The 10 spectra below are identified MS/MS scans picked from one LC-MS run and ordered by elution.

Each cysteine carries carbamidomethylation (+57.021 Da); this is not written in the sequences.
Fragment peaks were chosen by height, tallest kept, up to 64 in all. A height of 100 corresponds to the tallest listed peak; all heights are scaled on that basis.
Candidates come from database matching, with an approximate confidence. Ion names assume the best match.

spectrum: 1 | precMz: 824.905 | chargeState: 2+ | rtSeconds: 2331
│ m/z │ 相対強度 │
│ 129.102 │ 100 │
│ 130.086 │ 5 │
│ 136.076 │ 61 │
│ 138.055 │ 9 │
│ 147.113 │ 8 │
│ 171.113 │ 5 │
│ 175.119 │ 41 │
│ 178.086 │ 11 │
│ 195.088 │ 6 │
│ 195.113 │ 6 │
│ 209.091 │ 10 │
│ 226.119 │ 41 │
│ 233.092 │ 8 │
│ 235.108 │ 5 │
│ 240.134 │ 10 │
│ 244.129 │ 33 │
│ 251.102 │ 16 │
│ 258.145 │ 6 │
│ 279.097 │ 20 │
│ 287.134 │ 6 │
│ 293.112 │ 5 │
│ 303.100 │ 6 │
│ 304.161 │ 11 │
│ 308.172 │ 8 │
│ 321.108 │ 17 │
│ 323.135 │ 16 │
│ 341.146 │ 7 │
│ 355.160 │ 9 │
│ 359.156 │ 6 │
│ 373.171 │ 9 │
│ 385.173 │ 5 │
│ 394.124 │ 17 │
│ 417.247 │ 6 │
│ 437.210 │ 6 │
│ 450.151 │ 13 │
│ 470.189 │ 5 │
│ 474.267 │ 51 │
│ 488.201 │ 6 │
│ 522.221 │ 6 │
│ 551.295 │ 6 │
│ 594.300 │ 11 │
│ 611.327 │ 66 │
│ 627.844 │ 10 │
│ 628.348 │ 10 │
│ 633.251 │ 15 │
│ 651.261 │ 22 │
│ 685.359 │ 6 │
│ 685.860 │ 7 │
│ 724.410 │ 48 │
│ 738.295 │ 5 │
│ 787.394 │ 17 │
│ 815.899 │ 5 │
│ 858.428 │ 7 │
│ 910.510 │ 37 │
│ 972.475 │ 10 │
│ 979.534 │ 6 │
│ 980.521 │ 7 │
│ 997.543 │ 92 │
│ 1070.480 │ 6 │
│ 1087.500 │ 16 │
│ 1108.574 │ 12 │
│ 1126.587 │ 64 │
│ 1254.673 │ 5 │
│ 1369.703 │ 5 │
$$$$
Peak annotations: imm(Y) 136.076, int GI 171.113, y1 175.119, int HG 195.088, int KE-H2O 240.134, int DK 244.129, a2 251.102, int KE 258.145, b2 279.097, y2-NH3 287.134, y2 304.161, int IHG 308.172, int DKE-H2O 355.160, int DDK 359.156, int DKE 373.171, b3 394.124, y3 417.247, y4 474.267, int DDKE 488.201, b4 522.221, y5-NH3 594.300, y5 611.327, y11(2+) 627.844, y11(2+) iso1 628.348, b5-H2O 633.251, b5 651.261, y12(2+) 685.359, y12(2+) iso1 685.860, y6 724.410, b6 738.295, y8 910.510, y9-H2O 979.534, y9-NH3 980.521, y9 997.543, y10-H2O 1108.574, y10 1126.587, y11 1254.673, y12 1369.703
Best match: YDDKESSVIHGIER via the M+1 peak, probability 99%
PTMs: none
Molecular formula: C70H110N20O26
Share of listed intensity explained: 69%
Bond coverage: 11 of 13
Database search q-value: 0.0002
Residues whose order the peaks leave open: Y1-D2, S7-V8

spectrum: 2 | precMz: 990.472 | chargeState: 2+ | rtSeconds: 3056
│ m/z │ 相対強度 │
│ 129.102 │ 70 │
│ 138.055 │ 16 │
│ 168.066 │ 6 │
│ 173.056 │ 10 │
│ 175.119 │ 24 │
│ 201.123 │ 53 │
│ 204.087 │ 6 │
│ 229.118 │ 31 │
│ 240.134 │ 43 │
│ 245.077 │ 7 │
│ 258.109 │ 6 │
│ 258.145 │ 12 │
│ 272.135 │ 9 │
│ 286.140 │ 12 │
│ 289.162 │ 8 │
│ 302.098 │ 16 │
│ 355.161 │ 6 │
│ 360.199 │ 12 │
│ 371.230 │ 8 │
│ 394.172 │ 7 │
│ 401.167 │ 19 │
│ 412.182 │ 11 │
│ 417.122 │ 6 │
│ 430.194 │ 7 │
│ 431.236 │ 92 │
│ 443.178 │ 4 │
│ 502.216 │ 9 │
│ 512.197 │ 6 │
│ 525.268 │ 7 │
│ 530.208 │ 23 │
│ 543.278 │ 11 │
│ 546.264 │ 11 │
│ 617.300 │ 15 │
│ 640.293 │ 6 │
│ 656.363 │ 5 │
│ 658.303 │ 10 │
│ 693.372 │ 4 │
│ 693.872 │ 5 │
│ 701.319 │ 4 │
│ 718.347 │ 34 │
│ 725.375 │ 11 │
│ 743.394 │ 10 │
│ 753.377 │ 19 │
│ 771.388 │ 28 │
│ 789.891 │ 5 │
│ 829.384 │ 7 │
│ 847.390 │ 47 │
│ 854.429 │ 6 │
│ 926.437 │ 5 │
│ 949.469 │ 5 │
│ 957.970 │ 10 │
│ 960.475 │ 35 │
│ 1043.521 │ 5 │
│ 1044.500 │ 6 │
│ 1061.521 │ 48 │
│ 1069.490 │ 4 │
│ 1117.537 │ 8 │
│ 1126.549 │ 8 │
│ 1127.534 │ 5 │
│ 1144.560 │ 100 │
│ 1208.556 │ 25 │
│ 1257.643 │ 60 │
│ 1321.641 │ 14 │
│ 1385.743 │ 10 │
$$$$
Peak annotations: int GD 173.056, y1 175.119, a2 201.123, b2 229.118, int DE 245.077, int ADA 258.109, a3 258.145, y2-NH3 272.135, b3 286.140, y2 289.162, int GDE 302.098, y3 360.199, int EKI 371.230, b4 401.167, int GDEK 430.194, y4 431.236, a5 502.216, b5-H2O 512.197, b5 530.208, y5 546.264, y6 617.300, b6-H2O 640.293, b6 658.303, y13-CH4SO(2+) 693.372, y13-CH4SO(2+) iso1 693.872, y7-NH3 701.319, y7 718.347, y13(2+) 725.375, a7 743.394, b7-H2O 753.377, b7 771.388, y14(2+) 789.891, y8-H2O 829.384, y8 847.390, b8-CH4SO 854.429, prec-CH4SO(2+) 957.970, y9 960.475, y10-H2O 1043.521, y10-NH3 1044.500, y10 1061.521, y11-CH4SO 1144.560, y11 1208.556, y12-CH4SO 1257.643, y12 1321.641, y13-CH4SO 1385.743
Best match: DIGDEKIM[Oxidation]TIETADAANR via the M+1 peak, probability 99%
PTMs: oxidation on M8
Molecular formula: C80H135N23O33S
Share of listed intensity explained: 80%
Bond coverage: 16 of 17
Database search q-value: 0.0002
Residues whose order the peaks leave open: D1-I2

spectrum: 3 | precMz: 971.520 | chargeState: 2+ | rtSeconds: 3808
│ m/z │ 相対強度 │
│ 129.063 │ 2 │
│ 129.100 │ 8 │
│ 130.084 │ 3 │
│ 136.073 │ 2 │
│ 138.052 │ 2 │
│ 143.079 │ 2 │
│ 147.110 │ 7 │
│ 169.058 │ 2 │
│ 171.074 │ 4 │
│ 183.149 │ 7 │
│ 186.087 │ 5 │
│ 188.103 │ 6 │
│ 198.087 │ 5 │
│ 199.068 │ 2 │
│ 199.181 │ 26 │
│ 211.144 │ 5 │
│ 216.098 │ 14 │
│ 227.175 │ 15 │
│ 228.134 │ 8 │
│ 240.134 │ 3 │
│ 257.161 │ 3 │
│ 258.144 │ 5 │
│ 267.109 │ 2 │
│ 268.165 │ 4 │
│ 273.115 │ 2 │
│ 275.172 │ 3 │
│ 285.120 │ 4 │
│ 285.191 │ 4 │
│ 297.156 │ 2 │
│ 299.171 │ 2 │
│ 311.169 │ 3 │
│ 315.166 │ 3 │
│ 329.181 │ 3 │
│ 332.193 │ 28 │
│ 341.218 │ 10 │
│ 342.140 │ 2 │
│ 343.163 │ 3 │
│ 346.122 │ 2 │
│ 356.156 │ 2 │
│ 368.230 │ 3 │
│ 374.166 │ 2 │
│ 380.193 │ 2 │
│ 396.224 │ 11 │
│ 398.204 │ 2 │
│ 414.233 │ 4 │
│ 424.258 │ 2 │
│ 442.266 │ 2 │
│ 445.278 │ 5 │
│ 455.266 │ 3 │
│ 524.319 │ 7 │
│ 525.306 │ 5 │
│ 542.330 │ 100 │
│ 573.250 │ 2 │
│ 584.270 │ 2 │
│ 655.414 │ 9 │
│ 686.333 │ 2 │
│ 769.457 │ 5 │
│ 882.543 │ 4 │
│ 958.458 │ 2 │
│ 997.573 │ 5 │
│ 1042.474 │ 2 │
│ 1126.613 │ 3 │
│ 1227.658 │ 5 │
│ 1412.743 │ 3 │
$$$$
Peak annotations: y1 147.110, int IP-CO 183.149, int GQ 186.087, int NT-CO 188.103, int NT-H2O 198.087, a2 199.181, int IP 211.144, int NT 216.098, b2 227.175, int IN 228.134, y2-H2O 257.161, y2-NH3 258.144, int PIG 268.165, y2 275.172, int IGQ 299.171, int INT-H2O 311.169, y3-NH3 315.166, int INT 329.181, y3 332.193, b3 341.218, int DLN 343.163, int TED 346.122, int TSGQ 374.166, int PIGQ 396.224, b4-H2O 424.258, b4 442.266, y4 445.278, y5-NH3 525.306, y5 542.330, y6 655.414, y7 769.457, y8 882.543, y9 997.573, b10-NH3 1042.474, y10 1126.613, y11 1227.658, y13 1412.743
Best match: IINTSGQTEDLNIPIGQK via the M+1 peak, probability 99%
PTMs: none
Molecular formula: C83H141N23O30
Share of listed intensity explained: 81%
Bond coverage: 15 of 17
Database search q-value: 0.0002
Residues whose order the peaks leave open: G6-Q7

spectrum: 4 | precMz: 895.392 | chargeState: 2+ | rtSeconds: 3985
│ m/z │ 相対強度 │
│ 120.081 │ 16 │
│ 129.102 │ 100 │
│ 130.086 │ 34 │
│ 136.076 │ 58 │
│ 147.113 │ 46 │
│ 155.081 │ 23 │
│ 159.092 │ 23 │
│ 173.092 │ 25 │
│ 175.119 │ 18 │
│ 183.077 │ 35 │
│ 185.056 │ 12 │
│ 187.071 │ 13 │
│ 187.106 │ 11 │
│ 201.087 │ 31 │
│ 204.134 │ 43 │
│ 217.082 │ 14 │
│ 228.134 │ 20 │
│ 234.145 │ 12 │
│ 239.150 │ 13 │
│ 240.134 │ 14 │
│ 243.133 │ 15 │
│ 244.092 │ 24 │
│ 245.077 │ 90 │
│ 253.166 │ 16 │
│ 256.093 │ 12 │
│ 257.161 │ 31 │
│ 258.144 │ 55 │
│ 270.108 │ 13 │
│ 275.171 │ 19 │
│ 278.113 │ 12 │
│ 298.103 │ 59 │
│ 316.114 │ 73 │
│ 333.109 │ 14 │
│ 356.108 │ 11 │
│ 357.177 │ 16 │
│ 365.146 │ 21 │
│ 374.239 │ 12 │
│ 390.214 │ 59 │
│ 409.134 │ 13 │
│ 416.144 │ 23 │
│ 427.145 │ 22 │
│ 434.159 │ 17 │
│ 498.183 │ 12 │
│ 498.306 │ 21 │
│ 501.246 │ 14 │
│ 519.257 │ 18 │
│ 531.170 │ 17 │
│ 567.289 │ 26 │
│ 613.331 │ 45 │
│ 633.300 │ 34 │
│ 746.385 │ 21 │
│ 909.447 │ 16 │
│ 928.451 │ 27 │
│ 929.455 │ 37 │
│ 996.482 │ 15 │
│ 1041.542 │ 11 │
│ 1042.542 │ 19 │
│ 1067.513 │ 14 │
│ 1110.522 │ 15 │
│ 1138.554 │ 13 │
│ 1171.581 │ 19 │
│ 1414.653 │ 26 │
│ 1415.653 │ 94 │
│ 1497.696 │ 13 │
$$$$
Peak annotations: y1-H2O 129.102, y1-NH3 130.086, imm(Y) 136.076, y1 147.113, imm(W) 159.092, a2 173.092, b2-H2O 183.077, y2-NH3 187.106, b2 201.087, y2 204.134, b3-H2O 298.103, b3 316.114, int LNE 357.177, int YNS 365.146, y3 390.214, b4-H2O 427.145, b5-H2O 498.183, y4-H2O 501.246, y4 519.257, y5 633.300, y6 746.385, y7 909.447, y8 996.482, y9 1110.522
Best match: EADEAYNSYLNEWGK via the M+1 peak, probability 99%
PTMs: none
Molecular formula: C79H109N19O29
Share of listed intensity explained: 47%
Bond coverage: 11 of 14
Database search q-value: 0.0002
Residues whose order the peaks leave open: E1-A2, E4-Y6

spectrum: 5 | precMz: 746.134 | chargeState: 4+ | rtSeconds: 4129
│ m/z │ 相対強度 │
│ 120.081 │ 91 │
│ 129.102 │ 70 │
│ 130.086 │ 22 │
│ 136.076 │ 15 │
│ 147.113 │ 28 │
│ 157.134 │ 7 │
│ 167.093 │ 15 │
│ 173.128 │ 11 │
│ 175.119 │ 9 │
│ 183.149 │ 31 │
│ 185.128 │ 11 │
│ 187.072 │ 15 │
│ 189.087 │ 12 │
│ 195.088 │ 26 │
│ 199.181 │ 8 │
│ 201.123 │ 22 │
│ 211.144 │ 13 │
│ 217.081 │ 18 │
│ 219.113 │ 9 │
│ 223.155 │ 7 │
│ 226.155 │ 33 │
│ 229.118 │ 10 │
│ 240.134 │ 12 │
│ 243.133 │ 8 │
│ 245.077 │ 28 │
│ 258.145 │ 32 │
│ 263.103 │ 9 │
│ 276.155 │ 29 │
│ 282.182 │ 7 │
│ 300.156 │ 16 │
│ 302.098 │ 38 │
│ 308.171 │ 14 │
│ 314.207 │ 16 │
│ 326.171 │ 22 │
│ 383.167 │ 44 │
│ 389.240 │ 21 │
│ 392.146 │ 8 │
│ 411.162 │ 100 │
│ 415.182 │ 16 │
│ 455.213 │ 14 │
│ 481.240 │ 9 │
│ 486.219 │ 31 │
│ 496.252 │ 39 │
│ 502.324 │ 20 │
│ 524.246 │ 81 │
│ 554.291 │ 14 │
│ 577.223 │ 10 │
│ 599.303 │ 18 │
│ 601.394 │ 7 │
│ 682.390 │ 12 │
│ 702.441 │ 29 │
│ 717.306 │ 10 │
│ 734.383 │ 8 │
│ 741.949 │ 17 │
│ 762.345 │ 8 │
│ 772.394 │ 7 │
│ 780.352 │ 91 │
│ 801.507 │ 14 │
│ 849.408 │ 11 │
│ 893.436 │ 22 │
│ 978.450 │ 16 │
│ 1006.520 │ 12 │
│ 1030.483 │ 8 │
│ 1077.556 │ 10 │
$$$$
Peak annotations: imm(F) 120.081, y1-H2O 129.102, y1-NH3 130.086, y1 147.113, a2 189.087, b2 217.081, y2-H2O 258.145, y2 276.155, int GHI 308.171, int TVL 314.207, int PLD 326.171, a4 383.167, y3 389.240, int DEF 392.146, b4 411.162, int PLDE 455.213, a5 496.252, y4 502.324, b5 524.246, int PKVND 554.291, y5 601.394, int PKVNDK 682.390, y6 702.441, int PLDEFD 717.306, b7 734.383, y13(2+) 741.949, y7 801.507, b8 849.408, b9 978.450
Best match: SEGHIPLDEFDEEPKVNDKVTVLIEK via the M+1 peak, probability 99%
PTMs: none
Molecular formula: C132H210N32O46
Share of listed intensity explained: 58%
Bond coverage: 14 of 25
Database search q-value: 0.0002
Residues whose order the peaks leave open: S1-E2, G3-H4, P6-L7, F10-E13, P14-K19

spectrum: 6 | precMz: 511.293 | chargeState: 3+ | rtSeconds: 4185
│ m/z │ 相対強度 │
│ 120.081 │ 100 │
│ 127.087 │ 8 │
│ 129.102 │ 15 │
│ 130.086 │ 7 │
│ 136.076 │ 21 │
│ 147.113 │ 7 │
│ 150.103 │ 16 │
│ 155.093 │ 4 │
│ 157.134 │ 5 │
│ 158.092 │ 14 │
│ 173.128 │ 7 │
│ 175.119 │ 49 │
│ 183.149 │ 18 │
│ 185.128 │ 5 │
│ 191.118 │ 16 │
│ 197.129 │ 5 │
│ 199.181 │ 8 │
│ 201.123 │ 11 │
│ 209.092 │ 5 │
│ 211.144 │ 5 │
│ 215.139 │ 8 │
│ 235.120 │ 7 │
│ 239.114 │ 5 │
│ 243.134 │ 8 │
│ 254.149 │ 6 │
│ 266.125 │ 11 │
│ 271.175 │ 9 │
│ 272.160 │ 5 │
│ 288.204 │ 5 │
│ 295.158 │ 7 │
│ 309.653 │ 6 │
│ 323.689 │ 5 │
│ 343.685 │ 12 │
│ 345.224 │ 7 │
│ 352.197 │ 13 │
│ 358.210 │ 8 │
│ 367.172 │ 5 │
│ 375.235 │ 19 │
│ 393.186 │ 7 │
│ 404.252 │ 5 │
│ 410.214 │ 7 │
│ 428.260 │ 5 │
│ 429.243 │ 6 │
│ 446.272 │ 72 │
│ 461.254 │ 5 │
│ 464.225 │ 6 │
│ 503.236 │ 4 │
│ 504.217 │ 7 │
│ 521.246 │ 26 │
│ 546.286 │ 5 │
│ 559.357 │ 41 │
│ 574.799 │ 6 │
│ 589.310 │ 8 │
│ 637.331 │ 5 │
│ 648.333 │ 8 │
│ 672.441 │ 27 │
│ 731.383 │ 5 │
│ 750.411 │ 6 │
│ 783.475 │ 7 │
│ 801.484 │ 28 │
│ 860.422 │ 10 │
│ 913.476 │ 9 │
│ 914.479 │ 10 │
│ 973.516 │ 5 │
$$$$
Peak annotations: a2 127.087, int LA-CO 157.134, y1-NH3 158.092, int SL-CO 173.128, y1 175.119, int PI-CO 183.149, int LA 185.128, int SL 201.123, int PI 211.144, int IE-CO 215.139, int TH 239.114, int IE 243.134, int LAS-H2O 254.149, int HQ 266.125, y2-NH3 271.175, int LAS 272.160, y2 288.204, b6(2+) 309.653, y3-NH3 358.210, int THQ 367.172, y3 375.235, b4 393.186, y4-H2O 428.260, y4-NH3 429.243, y4 446.272, int PTHQ 464.225, b5-H2O 503.236, b5-NH3 504.217, b5 521.246, y5 559.357, y6 672.441, b7 731.383, y7-H2O 783.475, y7 801.484, b8 860.422, b9 973.516
Best match: GPTHQPIELLASLR, probability 99%
PTMs: none
Molecular formula: C68H114N20O20
Share of listed intensity explained: 59%
Bond coverage: 10 of 13
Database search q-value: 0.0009
Residues whose order the peaks leave open: G1-H4

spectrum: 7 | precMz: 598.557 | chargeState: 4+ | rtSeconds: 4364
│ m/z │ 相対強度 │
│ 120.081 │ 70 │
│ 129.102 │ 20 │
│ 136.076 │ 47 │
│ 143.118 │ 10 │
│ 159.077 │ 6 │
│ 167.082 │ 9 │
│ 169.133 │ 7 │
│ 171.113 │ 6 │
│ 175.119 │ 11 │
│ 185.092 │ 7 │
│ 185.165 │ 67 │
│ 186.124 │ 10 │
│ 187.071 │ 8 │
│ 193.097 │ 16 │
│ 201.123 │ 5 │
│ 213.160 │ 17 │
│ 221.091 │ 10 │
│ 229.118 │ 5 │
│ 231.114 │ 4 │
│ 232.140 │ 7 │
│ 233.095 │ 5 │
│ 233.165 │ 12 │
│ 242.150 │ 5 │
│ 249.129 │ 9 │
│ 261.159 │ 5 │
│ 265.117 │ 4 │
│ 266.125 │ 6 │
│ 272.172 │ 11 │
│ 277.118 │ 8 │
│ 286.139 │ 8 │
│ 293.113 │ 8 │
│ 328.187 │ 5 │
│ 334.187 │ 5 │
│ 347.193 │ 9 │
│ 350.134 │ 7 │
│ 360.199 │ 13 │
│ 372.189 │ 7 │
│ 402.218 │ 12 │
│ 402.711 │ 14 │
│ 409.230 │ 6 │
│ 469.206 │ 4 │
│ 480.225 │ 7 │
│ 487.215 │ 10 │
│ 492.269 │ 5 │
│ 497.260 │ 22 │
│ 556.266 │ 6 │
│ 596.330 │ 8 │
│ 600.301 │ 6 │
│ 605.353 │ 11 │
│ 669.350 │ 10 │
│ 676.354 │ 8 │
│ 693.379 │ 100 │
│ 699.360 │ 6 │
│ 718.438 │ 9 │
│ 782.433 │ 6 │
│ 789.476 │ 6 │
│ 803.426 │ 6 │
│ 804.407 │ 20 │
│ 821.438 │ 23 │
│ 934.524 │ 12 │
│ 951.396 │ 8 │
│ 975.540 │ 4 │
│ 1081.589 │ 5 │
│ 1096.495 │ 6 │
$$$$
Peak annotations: y1 175.119, a2 233.095, y2 272.172, y3 409.230, y4-CH4SO 492.269, y4 556.266, y5-CH4SO 605.353, y5 669.350, y6-CH4SO 718.438, y6 782.433, y7-CH4SO 789.476, b8-H2O 951.396, y9-CH4SO 975.540
Best match: EMTQLHDNIVGLDAAILM[Oxidation]HPR via the M+1 peak, probability 90%
PTMs: oxidation on M18
Molecular formula: C102H168N30O32S2
Share of listed intensity explained: 12%
Bond coverage: 6 of 20
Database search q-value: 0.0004
Residues whose order the peaks leave open: E1-A15

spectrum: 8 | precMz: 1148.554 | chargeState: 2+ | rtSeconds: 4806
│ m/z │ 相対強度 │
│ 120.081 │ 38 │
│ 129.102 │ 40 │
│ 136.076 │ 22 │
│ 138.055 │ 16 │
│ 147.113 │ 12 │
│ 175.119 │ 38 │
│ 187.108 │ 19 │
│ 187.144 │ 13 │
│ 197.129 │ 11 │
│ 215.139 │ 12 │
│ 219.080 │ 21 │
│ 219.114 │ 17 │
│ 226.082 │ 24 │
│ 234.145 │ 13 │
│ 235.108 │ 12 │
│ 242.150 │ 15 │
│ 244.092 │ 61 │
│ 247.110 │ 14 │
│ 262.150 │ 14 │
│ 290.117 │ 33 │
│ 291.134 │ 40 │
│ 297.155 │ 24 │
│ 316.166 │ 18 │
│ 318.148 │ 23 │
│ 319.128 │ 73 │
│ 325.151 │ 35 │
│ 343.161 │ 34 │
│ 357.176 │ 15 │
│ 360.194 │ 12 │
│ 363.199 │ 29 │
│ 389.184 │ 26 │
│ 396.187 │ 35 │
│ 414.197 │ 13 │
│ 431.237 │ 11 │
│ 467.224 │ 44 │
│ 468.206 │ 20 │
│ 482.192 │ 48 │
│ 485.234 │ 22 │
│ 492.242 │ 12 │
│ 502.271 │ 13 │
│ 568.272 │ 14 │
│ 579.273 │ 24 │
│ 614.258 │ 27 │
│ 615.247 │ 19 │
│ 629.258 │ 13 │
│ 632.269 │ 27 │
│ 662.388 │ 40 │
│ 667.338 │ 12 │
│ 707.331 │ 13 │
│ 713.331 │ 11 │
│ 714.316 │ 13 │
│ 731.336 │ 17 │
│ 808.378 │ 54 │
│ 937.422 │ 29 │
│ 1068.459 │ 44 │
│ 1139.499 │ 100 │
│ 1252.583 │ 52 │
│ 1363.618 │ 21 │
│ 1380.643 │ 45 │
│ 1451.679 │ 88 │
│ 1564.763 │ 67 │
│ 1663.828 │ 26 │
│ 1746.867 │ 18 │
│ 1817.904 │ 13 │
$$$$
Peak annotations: y1 175.119, int AM[Oxidation] 219.080, int M[Oxidation]V-CO 219.114, b2-H2O 226.082, int QI 242.150, b2 244.092, int M[Oxidation]V 247.110, y2 262.150, int AAM[Oxidation] 290.117, int AM[Oxidation]V 318.148, b3-H2O 325.151, b3 343.161, int M[Oxidation]VL 360.194, y3 363.199, int VAAM[Oxidation] 389.184, b4-H2O 396.187, b4 414.197, b5-H2O 467.224, b5-NH3 468.206, b5 485.234, y4 492.242, b6-CH4SO 568.272, y5 579.273, b6-H2O 614.258, b6-NH3 615.247, b6 632.269, b7-CH4SO 667.338, y6 707.331, b7-H2O 713.331, b7-NH3 714.316, b7 731.336, y7 808.378, y8 937.422, y9 1068.459, y10 1139.499, y11 1252.583, y12-NH3 1363.618, y12 1380.643, y13 1451.679, y14 1564.763, y15 1663.828, y16-CH4SO 1746.867, y17-CH4SO 1817.904
Best match: ENVAAM[Oxidation]VLAQIAMETQSETSR via the M+1 peak, probability 99%
PTMs: oxidation on M6
Molecular formula: C93H159N27O36S2
Share of listed intensity explained: 72%
Bond coverage: 19 of 20
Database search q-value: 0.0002
Residues whose order the peaks leave open: E1-N2

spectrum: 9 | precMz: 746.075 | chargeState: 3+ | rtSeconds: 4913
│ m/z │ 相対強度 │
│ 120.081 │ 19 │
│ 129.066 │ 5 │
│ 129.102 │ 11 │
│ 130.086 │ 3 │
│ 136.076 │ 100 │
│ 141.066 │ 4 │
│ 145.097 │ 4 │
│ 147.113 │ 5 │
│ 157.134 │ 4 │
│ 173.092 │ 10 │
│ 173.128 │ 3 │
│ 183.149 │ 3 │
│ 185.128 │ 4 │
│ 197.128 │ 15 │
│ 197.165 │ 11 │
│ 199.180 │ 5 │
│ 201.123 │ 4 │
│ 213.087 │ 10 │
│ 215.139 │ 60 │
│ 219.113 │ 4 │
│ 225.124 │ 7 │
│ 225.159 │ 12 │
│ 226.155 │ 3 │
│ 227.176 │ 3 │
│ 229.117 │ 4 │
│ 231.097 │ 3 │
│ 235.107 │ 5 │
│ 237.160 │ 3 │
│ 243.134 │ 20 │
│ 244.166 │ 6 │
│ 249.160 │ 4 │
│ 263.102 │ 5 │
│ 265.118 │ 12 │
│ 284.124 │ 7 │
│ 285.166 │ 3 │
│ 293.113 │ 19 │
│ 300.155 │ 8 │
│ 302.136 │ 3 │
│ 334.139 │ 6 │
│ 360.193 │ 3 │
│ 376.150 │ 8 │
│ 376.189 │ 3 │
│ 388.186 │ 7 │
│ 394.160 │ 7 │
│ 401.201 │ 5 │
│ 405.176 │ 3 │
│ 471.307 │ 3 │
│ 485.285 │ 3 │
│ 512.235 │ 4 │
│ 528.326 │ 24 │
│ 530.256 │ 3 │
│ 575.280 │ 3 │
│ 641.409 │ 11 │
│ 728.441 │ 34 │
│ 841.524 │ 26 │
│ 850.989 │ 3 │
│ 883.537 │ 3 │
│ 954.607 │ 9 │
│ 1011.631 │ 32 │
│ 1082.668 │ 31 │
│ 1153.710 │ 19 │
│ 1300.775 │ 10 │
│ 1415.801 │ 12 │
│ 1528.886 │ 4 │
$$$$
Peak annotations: imm(F) 120.081, int AG 129.066, y1-H2O 129.102, y1-NH3 130.086, imm(Y) 136.076, int TA-CO 145.097, y1 147.113, int AL-CO 157.134, int TA 173.092, int LS-CO 173.128, int AL 185.128, int LL-CO 199.180, int LS 201.123, int ET-H2O 213.087, a2 215.139, int FA 219.113, b2-H2O 225.124, y2-H2O 226.155, int LL 227.176, int LD 229.117, int ET 231.097, int DF-CO 235.107, b2 243.134, y2 244.166, int DF 263.102, int YE-CO 265.118, int ETA-H2O 284.124, int GAR 285.166, int YE 293.113, int ALD 300.155, int ETA 302.136, int DFA 334.139, int YET-H2O 376.150, int LDF 376.189, b3-H2O 388.186, int YET 394.160, int TALD 401.201, int DFAA 405.176, y4 471.307, y5 528.326, y6 641.409, y7 728.441, y8 841.524, y17(2+) 850.989, y9 954.607, y10 1011.631, y11 1082.668, y12 1153.710, y13 1300.775, y14 1415.801, y15 1528.886
Best match: ELYETALDFAAGLLSIGARPK via the M+1 peak, probability 99%
PTMs: none
Molecular formula: C102H163N25O31
Share of listed intensity explained: 90%
Bond coverage: 16 of 20
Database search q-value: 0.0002
Residues whose order the peaks leave open: E1-L2, Y3-E4, T5-A6, A18-R19

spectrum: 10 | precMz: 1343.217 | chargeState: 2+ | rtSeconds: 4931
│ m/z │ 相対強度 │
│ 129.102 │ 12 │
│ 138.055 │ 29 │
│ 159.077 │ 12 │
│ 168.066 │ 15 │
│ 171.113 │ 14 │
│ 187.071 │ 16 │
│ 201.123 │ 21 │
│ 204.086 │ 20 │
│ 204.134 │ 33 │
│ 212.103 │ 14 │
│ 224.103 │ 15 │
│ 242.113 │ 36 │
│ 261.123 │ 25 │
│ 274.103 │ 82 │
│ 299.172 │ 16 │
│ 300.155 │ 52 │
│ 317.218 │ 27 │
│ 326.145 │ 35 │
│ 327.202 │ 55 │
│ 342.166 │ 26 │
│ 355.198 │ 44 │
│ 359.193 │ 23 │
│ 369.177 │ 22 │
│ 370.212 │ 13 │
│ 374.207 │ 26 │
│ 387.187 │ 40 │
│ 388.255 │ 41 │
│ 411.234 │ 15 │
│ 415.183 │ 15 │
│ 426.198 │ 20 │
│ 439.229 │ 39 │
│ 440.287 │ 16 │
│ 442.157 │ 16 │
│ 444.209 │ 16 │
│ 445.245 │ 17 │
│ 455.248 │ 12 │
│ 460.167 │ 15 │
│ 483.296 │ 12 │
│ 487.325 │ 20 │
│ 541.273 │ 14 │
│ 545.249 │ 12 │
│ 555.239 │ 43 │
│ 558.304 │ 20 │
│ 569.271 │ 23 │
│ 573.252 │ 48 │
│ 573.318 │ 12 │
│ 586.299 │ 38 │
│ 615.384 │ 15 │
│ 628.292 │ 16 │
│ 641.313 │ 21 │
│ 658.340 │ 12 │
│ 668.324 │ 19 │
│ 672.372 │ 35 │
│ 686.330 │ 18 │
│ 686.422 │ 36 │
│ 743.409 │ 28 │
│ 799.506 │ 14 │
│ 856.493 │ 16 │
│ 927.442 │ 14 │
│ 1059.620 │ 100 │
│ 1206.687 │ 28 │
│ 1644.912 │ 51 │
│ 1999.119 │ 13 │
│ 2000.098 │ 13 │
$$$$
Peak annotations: y1-H2O 129.102, b2 159.077, int IG 171.113, int AD 187.071, y2 204.134, int PN 212.103, int PSG-H2O 224.103, int PSG 242.113, int PY 261.123, b3 274.103, int AQV 299.172, int ADI 300.155, y3 317.218, int PNN 326.145, int LPSG 355.198, a4 359.193, b4-H2O 369.177, int AQVA 370.212, int PYI 374.207, b4 387.187, y4 388.255, int DIGE 415.183, b5-H2O 426.198, int IPNN 439.229, b5 444.209, int PYIA 445.245, y5 487.325, b6-H2O 555.239, b6 573.252, int PNNLF 586.299, y6 615.384, a7 658.340, b7-H2O 668.324, int PYIAQV 672.372, b7 686.330, y7 686.422, y8 799.506, b10 927.442, y10 1059.620, y11 1206.687, y15 1644.912, y19 1999.119
Best match: SADIGELPSGIPNNLFPYIAQVALGK via the M+1 peak, probability 99%
PTMs: none
Molecular formula: C123H194N30O37
Share of listed intensity explained: 74%
Bond coverage: 17 of 25
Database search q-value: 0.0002
Residues whose order the peaks leave open: S1-A2, P8-G10, P12-L15, P17-Y18, G25-K26

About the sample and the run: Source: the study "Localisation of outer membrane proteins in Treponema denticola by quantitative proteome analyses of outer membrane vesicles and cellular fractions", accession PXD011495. Sample source (organism): Treponema denticola ATCC 35405. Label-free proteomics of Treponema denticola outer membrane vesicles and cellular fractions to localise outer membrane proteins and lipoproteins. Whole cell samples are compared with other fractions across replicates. Protein digestion was performed with trypsin. Recorded on Q Exactive.